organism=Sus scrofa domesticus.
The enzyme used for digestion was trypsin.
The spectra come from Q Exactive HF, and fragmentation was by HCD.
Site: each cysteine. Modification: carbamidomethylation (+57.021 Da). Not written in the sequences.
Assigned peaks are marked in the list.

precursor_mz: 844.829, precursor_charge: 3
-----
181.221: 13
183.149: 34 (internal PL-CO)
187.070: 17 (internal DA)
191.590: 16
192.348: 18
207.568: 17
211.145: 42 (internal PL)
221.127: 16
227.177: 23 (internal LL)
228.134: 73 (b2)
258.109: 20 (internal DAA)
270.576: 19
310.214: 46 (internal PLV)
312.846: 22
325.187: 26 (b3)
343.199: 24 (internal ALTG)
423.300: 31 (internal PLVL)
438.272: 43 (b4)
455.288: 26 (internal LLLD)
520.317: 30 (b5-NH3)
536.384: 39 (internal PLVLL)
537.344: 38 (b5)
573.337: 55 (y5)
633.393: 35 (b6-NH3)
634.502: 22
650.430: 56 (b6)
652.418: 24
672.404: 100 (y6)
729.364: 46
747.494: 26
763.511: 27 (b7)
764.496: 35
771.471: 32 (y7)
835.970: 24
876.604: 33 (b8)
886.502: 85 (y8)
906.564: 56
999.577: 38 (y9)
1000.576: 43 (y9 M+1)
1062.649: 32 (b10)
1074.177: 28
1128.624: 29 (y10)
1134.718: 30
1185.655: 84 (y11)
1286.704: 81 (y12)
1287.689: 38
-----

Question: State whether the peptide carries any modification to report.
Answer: Modifications to report: none.

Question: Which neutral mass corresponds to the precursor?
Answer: The neutral mass is 2531.465 Da, from (m/z − 1.00728) × 3.

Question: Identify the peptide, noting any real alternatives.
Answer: LNPLVLLLDAALTGELDVVQQAVK
Estimated confidence: 99%

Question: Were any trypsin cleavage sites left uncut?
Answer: No missed cleavages.

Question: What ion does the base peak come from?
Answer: The ion y6 accounts for m/z 672.404: the last 6 residues (VQQAVK), charge 1+.